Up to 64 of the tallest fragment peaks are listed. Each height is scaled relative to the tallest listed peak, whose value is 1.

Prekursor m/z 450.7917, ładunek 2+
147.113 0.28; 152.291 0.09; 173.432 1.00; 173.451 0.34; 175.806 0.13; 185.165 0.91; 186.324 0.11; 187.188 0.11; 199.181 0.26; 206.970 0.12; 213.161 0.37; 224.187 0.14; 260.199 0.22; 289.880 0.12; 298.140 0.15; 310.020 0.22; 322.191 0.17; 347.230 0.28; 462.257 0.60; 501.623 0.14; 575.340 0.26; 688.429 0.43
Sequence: VLLLN[Deamidated]SIK
Conf.: 0.99
Modified residues: deamidation on N5
Calculated monoisotopic mass: 899.5692 Da
Error: -0.4 ppm
Intensity explained: 52%
Backbone bonds with an ion: 6 of 7
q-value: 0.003
Protein match: Transcriptional regulator, TetR family (CD630_25050, Q182J2)
Protein positions: 281-288
Precursor neutral mass: 899.569 Da
Peak assignments: 185.165 a(2), 462.257 y(4), 688.429 y(6), 213.161 b(2), 347.230 y(3), 147.113 y(1), 575.340 y(5), 260.199 y(2)

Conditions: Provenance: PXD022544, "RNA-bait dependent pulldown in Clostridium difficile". Sample: Clostridioides difficile 630. The sample: strain: 630; material: cell lysate; extract: RNA-bait pull-down eluate (streptavidin beads). Digestion of the proteins employed trypsin. Instrument and fragmentation method: Orbitrap Fusion, HCD.